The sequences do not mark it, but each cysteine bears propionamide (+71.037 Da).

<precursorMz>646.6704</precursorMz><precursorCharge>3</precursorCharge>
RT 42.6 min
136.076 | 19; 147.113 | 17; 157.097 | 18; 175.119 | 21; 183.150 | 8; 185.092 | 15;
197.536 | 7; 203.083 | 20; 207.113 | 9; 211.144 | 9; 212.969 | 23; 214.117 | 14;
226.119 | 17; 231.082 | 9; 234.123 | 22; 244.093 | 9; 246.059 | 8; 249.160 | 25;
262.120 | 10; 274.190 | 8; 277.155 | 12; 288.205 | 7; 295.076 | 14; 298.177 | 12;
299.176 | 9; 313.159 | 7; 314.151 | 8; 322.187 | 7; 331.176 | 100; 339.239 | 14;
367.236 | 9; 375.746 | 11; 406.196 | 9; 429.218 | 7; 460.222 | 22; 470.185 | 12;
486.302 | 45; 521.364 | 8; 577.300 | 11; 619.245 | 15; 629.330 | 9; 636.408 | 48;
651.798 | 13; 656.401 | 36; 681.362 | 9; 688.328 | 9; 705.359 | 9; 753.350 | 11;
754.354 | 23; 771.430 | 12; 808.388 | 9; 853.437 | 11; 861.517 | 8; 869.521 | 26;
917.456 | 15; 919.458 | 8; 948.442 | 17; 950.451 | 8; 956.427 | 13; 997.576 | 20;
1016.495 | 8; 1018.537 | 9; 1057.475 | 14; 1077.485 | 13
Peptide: SPLKPLPQEDQQVEW[Oxidation]K
Confidence in the match: 0.75
Runners-up: another sequence or form (confidence 0.25)
Measured neutral mass: 1936.989 Da
Marked peaks: 147.113 y1, 577.300 y4, 705.359 y5, 948.442 y7, 1077.485 y8, 651.798 y10^2+, 185.092 b2, 298.177 b3, 636.408 b6, 367.236 b7^2+, 861.517 b8, 681.362 b12^2+, 331.176 y2-H2O, 460.222 y3-H2O, 688.328 y5-NH3, 157.097 a2, 339.239 int PLK, 470.185 int PQED

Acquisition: The sample derives from Bos taurus. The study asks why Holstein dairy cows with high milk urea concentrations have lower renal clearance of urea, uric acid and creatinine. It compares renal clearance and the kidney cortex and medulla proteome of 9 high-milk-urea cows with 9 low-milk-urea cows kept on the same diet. Digestion protease: trypsin. Acquisition was done on Q Exactive HF.